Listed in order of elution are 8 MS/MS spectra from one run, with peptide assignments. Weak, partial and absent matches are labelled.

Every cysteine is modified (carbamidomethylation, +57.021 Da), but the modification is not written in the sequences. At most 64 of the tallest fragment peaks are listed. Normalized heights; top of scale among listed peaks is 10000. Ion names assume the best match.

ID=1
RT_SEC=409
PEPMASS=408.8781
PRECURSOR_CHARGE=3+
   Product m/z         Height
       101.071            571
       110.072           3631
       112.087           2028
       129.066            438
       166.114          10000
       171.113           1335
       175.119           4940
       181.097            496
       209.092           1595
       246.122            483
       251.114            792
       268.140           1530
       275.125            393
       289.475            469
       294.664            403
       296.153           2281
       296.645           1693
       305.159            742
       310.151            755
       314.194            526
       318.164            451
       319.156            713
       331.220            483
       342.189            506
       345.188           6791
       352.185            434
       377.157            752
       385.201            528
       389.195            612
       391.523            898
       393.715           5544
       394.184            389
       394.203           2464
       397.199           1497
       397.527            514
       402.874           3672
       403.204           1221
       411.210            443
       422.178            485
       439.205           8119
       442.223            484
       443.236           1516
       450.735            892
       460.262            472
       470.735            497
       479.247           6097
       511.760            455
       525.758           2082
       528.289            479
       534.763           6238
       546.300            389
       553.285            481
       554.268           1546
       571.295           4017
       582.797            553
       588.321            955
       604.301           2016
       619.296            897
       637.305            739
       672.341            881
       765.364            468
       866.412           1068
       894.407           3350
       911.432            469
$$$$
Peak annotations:
m/z 101.071: Imm-Q
m/z 112.087: Imm-R-NH3
m/z 166.114: y2^2
m/z 175.119: y1
m/z 251.114: b2-NH3
m/z 268.140: b2
m/z 294.664: y4^2
m/z 310.151: b6-H2O^2
m/z 314.194: y2-NH3
m/z 319.156: b6^2
m/z 331.220: y2
m/z 345.188: y5^2
m/z 385.201: y6-NH3^2
m/z 393.715: y6^2
m/z 402.874: parent-H2O^3
m/z 403.204: parent-NH3^3
m/z 411.210: a4
m/z 422.178: b4-NH3
m/z 439.205: b4
m/z 442.223: y7-NH3^2
m/z 443.236: y3-NH3
m/z 450.735: y7^2
m/z 460.262: y3
m/z 470.735: y8-NH3^2
m/z 479.247: y8^2
m/z 525.758: b9^2
m/z 571.295: y4-NH3
m/z 588.321: y4
m/z 619.296: b6-H2O
m/z 637.305: b6
m/z 672.341: y5-NH3
m/z 765.364: b7
m/z 866.412: a8
m/z 894.407: b8
Candidate sequences:
1. (pyro)-QRGNPTQERR 99%
Modified residues: cyclisation to pyroglutamate on the N-terminus | Formula: C48H81N21O17 | Cleavages seen: 8 of 9 | Protein match: Zinc finger protein with KRAB and SCAN domains 8 (ZKSCAN8, Q15776)

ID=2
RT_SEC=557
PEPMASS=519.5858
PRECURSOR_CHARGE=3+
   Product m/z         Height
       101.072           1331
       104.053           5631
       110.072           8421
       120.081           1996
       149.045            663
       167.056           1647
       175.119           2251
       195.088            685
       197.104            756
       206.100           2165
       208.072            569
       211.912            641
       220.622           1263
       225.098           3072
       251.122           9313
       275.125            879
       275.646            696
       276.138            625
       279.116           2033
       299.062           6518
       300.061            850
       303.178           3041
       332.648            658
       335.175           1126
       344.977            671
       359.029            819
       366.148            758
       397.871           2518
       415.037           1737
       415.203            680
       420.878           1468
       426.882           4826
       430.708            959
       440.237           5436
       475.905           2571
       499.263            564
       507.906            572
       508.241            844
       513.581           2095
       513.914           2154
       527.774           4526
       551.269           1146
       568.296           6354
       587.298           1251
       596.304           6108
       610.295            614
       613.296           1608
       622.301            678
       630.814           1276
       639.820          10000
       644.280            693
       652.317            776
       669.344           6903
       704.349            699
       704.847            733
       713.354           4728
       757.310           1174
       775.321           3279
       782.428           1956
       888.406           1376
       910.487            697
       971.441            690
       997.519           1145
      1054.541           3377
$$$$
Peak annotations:
m/z 101.072: Imm-Q
m/z 104.053: Imm-M
m/z 110.072: Imm-H
m/z 120.081: Imm-F
m/z 175.119: y1
m/z 195.088: internal-HG
m/z 197.104: internal-SH-CO
m/z 220.622: y3^2
m/z 225.098: internal-SH
m/z 251.122: a2
m/z 276.138: y4-NH3^2
m/z 279.116: b2
m/z 303.178: y2
m/z 335.175: y5^2
m/z 366.148: b3
m/z 397.871: y10^3
m/z 426.882: y11^3
m/z 440.237: y3
m/z 475.905: y12^3
m/z 499.263: y8^2
m/z 513.581: parent-H2O^3
m/z 513.914: parent-NH3^3
m/z 527.774: y9^2
m/z 551.269: y4-NH3
m/z 568.296: y4
m/z 587.298: y10-H2O^2
m/z 596.304: y10^2
m/z 630.814: y11-H2O^2
m/z 639.820: y11^2
m/z 652.317: y5-NH3
m/z 669.344: y5
m/z 704.349: y12-H2O^2
m/z 704.847: y12-NH3^2
m/z 713.354: y12^2
m/z 757.310: b7-H2O
m/z 775.321: b7
m/z 782.428: y6
m/z 888.406: b8
m/z 910.487: y7
m/z 971.441: b9-H2O
m/z 997.519: y8
m/z 1054.541: y9
Candidate sequences:
1. MFSHGSQLTQHQR 99%
Modified residues: none | Formula: C65H101N23O20S | Cleavages seen: 12 of 12 | Protein match: Zinc finger protein 420 (ZNF420, Q8TAQ5)

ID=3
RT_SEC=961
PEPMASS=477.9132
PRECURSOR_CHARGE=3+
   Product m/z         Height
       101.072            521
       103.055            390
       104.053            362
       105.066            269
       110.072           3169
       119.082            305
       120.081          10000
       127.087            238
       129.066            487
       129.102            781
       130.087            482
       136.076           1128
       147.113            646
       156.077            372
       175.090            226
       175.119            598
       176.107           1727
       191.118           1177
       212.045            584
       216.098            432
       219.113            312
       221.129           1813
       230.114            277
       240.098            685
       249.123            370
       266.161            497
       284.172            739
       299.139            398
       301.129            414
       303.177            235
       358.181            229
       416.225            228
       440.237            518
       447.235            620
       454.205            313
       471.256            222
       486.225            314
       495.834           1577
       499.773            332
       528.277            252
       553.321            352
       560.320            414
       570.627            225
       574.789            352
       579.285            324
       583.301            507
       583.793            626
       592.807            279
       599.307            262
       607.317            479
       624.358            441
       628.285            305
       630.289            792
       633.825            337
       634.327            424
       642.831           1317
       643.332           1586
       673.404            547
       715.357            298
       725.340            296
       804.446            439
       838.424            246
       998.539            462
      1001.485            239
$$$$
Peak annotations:
m/z 101.072: Imm-Q
m/z 104.053: Imm-M
m/z 110.072: Imm-H
m/z 120.081: Imm-F
m/z 129.102: y1-H2O
m/z 130.087: y1-NH3
m/z 136.076: Imm-Y
m/z 147.113: y1
m/z 221.129: a2
m/z 230.114: internal-TQ
m/z 249.123: b2
m/z 266.161: y2-H2O
m/z 284.172: y2
m/z 301.129: internal-YH
m/z 447.235: y3
m/z 471.256: y7^2
m/z 528.277: y8^2
m/z 560.320: y4
m/z 574.789: b9^2
m/z 583.793: y9-NH3^2
m/z 628.285: b5
m/z 633.825: y10-H2O^2
m/z 634.327: y10-H2O^2 iso1
m/z 642.831: y10^2
m/z 643.332: y10^2 iso1
m/z 673.404: y5
m/z 804.446: y6
Candidate sequences:
1. FTQNHMLIYHK 99%
Modified residues: none | Formula: C66H98N18O16S | Cleavages seen: 10 of 10 | Protein match: GDNF-inducible zinc finger protein 1 (GZF1, Q9H116)

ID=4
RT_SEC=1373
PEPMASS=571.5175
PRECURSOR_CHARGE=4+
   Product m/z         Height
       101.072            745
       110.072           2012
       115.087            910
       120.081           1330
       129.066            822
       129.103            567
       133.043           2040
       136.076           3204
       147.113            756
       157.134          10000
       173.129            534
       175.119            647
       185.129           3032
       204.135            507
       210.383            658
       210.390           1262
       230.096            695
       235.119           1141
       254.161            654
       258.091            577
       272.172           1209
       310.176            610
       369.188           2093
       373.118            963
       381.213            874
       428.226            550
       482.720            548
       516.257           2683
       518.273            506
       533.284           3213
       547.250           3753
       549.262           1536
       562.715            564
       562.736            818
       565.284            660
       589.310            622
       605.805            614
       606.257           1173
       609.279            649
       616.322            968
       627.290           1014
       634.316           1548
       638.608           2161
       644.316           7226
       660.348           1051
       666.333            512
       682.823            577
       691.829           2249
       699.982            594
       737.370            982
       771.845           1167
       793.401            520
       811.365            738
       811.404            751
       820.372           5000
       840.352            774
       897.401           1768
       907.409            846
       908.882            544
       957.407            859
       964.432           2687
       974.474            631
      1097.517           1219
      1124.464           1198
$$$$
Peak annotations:
m/z 101.072: Imm-Q
m/z 110.072: Imm-H
m/z 120.081: Imm-F
m/z 129.103: y1-H2O
m/z 133.043: Imm-C(cam)
m/z 147.113: y1
m/z 204.135: y2
m/z 230.096: internal-PC-CO
m/z 254.161: b2
m/z 258.091: internal-PC
m/z 369.188: b3
m/z 373.118: internal-PCD
m/z 428.226: y4
m/z 516.257: b4
m/z 547.250: y15^3
m/z 549.262: y10^2
m/z 565.284: y5
m/z 605.805: y11^2
m/z 616.322: a5
m/z 627.290: b5-NH3
m/z 634.316: y12^2
m/z 644.316: b5
m/z 666.333: y6
m/z 682.823: y13-H2O^2
m/z 691.829: y13^2
m/z 737.370: y7
m/z 771.845: y14^2
m/z 811.365: y15-H2O^2
m/z 820.372: y15^2
m/z 897.401: y8
m/z 1097.517: y10
Candidate sequences:
1. RPDFQPCDGLSICATHSHGK 99%
Modified residues: only the fixed ones | Formula: C95H147N31O31S2 | Cleavages seen: 16 of 19 | Protein match: UPF0524 protein C3orf70 (C3orf70, A6NLC5)

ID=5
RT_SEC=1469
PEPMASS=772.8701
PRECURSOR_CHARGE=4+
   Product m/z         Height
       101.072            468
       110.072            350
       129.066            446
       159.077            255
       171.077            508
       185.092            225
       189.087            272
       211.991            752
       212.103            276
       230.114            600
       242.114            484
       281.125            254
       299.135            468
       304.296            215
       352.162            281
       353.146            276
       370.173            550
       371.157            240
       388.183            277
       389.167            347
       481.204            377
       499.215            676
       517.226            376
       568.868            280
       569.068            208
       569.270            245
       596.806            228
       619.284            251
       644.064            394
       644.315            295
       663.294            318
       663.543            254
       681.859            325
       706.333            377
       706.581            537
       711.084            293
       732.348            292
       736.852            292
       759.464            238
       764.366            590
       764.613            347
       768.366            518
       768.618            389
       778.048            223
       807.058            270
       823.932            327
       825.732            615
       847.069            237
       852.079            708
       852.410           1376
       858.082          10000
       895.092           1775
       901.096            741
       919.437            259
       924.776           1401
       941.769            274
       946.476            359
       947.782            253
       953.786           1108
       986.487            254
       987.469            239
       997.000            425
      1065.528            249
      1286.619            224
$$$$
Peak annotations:
m/z 101.072: a2
m/z 110.072: Imm-H
m/z 129.066: b2
m/z 159.077: internal-SA
m/z 171.077: internal-TS-H2O
m/z 189.087: internal-TS
m/z 212.103: b3-H2O
m/z 230.114: b3
m/z 242.114: internal-PGS
m/z 299.135: b4-H2O
m/z 370.173: b5-H2O
m/z 371.157: internal-EPGS
m/z 388.183: b5
m/z 389.167: internal-TSAE
m/z 499.215: b6-H2O
m/z 517.226: b6
m/z 596.806: y11^2
m/z 681.859: y13^2
m/z 768.366: parent-H2O^4
m/z 768.618: parent-NH3^4
m/z 823.932: y16^2
m/z 825.732: y24^3
m/z 858.082: y25^3
m/z 901.096: y26^3
m/z 924.776: y27^3
m/z 946.476: y18^2
m/z 953.786: y28^3
m/z 987.469: y29^3
m/z 997.000: y19^2
m/z 1065.528: y20^2
m/z 1286.619: y25^2
Candidate sequences:
1. GATSAEPGSSNHTNMGNLAVLSQGNTSSSRR 90%
Modified residues: none | Formula: C121H202N44O49S | Cleavages seen: 12 of 30 | Protein match: Zinc finger protein 281 (ZNF281, Q9Y2X9)

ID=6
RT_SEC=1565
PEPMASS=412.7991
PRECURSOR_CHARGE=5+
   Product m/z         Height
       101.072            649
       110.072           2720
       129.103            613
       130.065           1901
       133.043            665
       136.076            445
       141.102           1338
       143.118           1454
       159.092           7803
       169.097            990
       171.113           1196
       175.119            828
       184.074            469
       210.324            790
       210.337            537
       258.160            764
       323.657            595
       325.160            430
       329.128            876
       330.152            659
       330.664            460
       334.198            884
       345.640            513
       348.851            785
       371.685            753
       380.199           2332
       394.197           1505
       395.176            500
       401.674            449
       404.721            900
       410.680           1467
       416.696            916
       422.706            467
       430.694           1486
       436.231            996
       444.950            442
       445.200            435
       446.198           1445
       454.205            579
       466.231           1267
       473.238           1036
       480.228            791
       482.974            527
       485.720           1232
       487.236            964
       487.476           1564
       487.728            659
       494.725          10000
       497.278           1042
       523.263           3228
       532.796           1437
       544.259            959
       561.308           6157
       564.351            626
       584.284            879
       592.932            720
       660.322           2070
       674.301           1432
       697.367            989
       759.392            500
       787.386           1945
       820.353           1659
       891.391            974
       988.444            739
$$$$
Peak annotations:
m/z 110.072: Imm-H
m/z 133.043: Imm-C(cam)
m/z 141.102: internal-PA-CO
m/z 143.118: a2
m/z 159.092: Imm-W
m/z 169.097: internal-PA
m/z 171.113: b2
m/z 175.119: y1
m/z 325.160: b8^3
m/z 329.128: internal-PAC
m/z 330.152: y8^3
m/z 330.664: y5^2
m/z 394.197: b7^2
m/z 401.674: y6-H2O^2
m/z 410.680: y6^2
m/z 436.231: y3
m/z 446.198: y7^2
m/z 485.720: y8-H2O^2
m/z 487.236: b8^2
m/z 494.725: y8^2
m/z 523.263: y4
m/z 544.259: y9^2
m/z 592.932: y14^3
m/z 660.322: y5
m/z 759.392: a7
m/z 787.386: b7
m/z 820.353: y6
m/z 891.391: y7
m/z 988.444: y8
Candidate sequences:
1. LGLHDNHWVPACHSFNR 99%
Modified residues: only the fixed ones | Formula: C91H130N30O24S | Cleavages seen: 11 of 16 | Protein match: F-box only protein 34 (FBXO34, Q9NWN3)

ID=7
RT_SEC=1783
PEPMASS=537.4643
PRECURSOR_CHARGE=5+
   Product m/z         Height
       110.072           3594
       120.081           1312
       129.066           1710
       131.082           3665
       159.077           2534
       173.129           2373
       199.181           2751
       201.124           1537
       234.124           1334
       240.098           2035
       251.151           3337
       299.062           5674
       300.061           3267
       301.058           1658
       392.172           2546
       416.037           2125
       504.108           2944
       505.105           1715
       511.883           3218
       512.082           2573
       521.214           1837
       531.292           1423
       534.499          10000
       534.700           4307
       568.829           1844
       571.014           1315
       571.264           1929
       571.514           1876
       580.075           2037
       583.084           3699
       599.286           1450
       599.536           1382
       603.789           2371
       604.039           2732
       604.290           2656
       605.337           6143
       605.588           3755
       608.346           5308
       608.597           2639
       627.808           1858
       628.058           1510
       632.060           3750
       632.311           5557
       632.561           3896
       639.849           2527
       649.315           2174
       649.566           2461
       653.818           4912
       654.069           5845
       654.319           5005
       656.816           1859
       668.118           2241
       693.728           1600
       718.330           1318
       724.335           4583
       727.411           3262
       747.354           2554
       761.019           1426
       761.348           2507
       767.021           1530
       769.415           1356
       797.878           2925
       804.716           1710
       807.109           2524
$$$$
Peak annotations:
m/z 110.072: Imm-H
m/z 120.081: Imm-F
m/z 131.082: a2
m/z 159.077: b2
m/z 392.172: y3
m/z 521.214: y4
m/z 654.319: y10^2
m/z 724.335: y18^3
m/z 747.354: y12^2
m/z 767.021: y19^3
m/z 797.878: y13^2
m/z 804.716: y20^3
Candidate sequences:
1. ASLLQHQSSHTGERPFLCLECGR 90%
Modified residues: only the fixed ones | Formula: C112H179N37O36S2 | Cleavages seen: 9 of 22 | Protein match: Zinc finger protein 169 (ZNF169, Q14929)

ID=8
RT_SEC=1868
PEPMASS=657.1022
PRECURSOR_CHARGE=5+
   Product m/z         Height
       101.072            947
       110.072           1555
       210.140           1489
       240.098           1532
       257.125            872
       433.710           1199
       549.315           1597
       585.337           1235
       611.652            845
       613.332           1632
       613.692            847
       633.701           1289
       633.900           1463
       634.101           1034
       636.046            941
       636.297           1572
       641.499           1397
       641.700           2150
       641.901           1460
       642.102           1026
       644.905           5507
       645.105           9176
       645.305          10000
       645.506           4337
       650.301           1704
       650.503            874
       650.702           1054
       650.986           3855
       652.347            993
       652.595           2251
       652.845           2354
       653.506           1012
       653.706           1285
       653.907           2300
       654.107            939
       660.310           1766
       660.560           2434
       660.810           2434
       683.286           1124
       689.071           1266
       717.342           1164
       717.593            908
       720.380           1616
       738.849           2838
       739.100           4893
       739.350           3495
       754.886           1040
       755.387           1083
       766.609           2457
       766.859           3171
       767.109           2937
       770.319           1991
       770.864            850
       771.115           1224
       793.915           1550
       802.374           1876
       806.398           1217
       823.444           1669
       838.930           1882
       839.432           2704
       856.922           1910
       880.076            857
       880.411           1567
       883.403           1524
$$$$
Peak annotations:
m/z 101.072: Imm-Q
m/z 110.072: Imm-H
m/z 549.315: y4
m/z 613.332: y10^2
m/z 653.506: parent-H2O^5
m/z 653.706: parent-NH3^5
m/z 653.907: parent-NH3^5 iso1
m/z 654.107: parent-NH3^5 iso2
m/z 720.380: y12^2
m/z 793.915: y13^2
m/z 880.076: y21^3
m/z 880.411: y21^3 iso1
Candidate sequences:
1. (carb)-GTQSLNPHNDYCQHFVDTGHRPQNFIR 60%

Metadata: Organism(s): Homo sapiens. Digested with trypsin. The peptide ions were fragmented by HCD.